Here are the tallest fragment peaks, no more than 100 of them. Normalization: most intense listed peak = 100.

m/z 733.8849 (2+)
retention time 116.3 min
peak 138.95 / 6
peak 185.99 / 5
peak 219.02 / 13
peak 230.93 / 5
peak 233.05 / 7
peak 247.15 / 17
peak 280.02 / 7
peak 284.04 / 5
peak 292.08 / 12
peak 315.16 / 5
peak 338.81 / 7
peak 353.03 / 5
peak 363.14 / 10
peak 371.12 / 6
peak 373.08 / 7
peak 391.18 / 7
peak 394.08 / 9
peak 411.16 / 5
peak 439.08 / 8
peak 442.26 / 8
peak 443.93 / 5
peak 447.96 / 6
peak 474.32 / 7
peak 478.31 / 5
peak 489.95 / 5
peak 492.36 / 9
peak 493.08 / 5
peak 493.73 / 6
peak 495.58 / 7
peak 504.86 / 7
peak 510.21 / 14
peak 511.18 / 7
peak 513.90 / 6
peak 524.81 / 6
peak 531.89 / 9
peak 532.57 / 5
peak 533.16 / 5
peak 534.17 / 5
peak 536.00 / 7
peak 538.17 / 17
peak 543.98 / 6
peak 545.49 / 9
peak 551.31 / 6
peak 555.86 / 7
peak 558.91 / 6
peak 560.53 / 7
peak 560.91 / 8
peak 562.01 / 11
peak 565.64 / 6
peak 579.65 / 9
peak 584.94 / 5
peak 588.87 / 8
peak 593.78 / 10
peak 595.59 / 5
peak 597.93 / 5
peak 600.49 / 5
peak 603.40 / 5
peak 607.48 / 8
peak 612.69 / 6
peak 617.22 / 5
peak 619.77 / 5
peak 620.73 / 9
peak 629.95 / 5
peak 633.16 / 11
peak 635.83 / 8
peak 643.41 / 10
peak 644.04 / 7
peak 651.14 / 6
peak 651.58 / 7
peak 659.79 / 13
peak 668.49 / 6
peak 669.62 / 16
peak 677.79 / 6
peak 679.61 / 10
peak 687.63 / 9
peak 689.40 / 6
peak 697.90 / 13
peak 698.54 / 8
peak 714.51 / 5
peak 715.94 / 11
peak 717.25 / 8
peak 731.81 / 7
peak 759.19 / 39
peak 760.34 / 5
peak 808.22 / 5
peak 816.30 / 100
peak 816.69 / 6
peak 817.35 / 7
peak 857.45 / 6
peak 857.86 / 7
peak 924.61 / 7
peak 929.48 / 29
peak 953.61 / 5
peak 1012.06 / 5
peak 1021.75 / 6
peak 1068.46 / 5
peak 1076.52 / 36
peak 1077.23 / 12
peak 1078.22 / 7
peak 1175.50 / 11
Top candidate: SGFVFIGPTADSIR 0.99
Molecular formula: C67H103N17O20 | Theoretical neutral mass: 1465.7565 Da | Precursor mass error: -0.9 ppm | Cleavages seen: 5 of 13 | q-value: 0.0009 | Source protein: Biotin carboxylase (accC2, Q0K6X4) | Species: Cupriavidus necator | Measured neutral mass: 1465.755 Da | Order not shown by the fragments: S1-F3, P8-R14
Peak identities:
y8	816.30
y7	759.19
y10	1076.52
y9	929.48
b5	538.17
a5	510.21
b3	292.08
b6-H2O	633.16
y11	1175.50
a4	363.14
b4-H2O	373.08
b4	391.18
y7 isotope	760.34

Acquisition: The biological material was derived from Cupriavidus necator H16. Sample details: strain: H16 (ATCC 17699); material: cell pellet; medium: defined minimal medium DSM 55 modified. Digestion: trypsin. The data come from Orbitrap Fusion Lumos. Fragments were measured at unit resolution, so match them within 0.5 m/z.